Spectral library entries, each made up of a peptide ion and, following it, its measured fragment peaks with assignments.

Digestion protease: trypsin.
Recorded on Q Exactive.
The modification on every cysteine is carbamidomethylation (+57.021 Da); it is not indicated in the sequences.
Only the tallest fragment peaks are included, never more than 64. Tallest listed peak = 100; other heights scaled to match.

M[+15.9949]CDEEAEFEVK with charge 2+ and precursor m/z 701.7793
101.072, 40
102.055, 20 [imm(E)]
110.072, 12
120.081, 52 [imm(F)]
129.102, 42 [y1-H2O]
130.087, 39 [y1-NH3]
133.043, 12 [imm(C(cam))]
136.076, 16
147.113, 61 [y1]
165.070, 100
166.061, 5
175.119, 13
187.108, 6
189.106, 17
198.088, 5
201.033, 11
201.124, 13
213.087, 6
217.101, 44
218.060, 23
229.119, 15
237.135, 7
244.075, 12 [b2-CH4SO]
246.181, 48 [y2]
277.119, 13
289.097, 5
304.330, 9
308.073, 38 [b2]
313.061, 6
314.044, 16
332.127, 18
357.214, 15 [y3-H2O]
365.194, 11
375.225, 11 [y3]
403.201, 5
406.161, 7 [int EFE]
415.092, 6
423.100, 14 [b3]
431.195, 6
445.212, 24
474.242, 17
477.198, 6 [int EAEF]
522.292, 31 [y4]
552.143, 5 [b4]
602.301, 7
628.220, 5
651.335, 14 [y5]
716.344, 15
722.373, 32 [y6]
773.366, 45
851.416, 31 [y7]
860.398, 100
881.263, 5 [b7]
924.479, 5
959.465, 25
962.446, 5 [y8-H2O]
980.456, 21 [y8]
997.498, 6
998.500, 18
1074.492, 32
1095.485, 25 [y9]
1165.620, 5
1255.519, 5 [y10]
1265.494, 5
Confidence: almost certain